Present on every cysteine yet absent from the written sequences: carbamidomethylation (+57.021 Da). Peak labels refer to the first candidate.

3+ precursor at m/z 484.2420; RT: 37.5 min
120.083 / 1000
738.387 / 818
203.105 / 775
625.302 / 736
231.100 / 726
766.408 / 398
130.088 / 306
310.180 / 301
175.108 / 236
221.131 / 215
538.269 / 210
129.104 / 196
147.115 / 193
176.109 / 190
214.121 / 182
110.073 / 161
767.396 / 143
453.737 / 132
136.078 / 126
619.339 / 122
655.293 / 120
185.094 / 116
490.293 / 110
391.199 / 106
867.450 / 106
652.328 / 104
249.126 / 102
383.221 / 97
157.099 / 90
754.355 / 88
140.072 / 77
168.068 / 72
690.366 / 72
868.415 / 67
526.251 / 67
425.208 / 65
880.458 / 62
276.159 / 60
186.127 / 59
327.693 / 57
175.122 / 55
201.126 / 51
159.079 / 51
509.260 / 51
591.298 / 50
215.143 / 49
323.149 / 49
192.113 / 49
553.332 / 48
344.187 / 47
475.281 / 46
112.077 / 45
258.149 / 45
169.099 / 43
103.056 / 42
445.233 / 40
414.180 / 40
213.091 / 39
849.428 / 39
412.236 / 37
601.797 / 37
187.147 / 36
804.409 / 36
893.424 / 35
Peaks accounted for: 147.115 y1+ +K | 310.180 y2+ +Y | 425.208 y3+ +D | 880.458 y7+ | 509.260 y8++ +H | 601.797 y10++ +AN | 249.126 b2+ +FT | 129.104 y1-H2O+ | 130.088 y1-NH3+ | 221.131 a2+ | 323.149 internal ANH | 110.073 H immonium | 120.083 F immonium | 136.078 Y immonium
Top hit: FTANHIDNIDYK
ID confidence: highly likely
Competing matches: none in contention
Modified residues: none
Molecular formula: C65H95N17O21
Intensity explained: 29%
Bond coverage: 6 of 11
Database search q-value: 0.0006
From protein: Small ribosomal subunit protein bS18 (rpsR, A0AAW9K6A3)
Protein positions: 17-28
Taxon: Carnobacterium maltaromaticum
Specificity: one end was not made by the enzyme

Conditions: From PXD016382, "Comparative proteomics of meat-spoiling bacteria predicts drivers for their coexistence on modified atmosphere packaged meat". Sample conditions: material: bacterial cells; medium: meat simulation medium; time: exponential growth phase. Proteins were cut into peptides with trypsin. The fragmentation method was HCD, and the measurements were made on Q Exactive HF-X.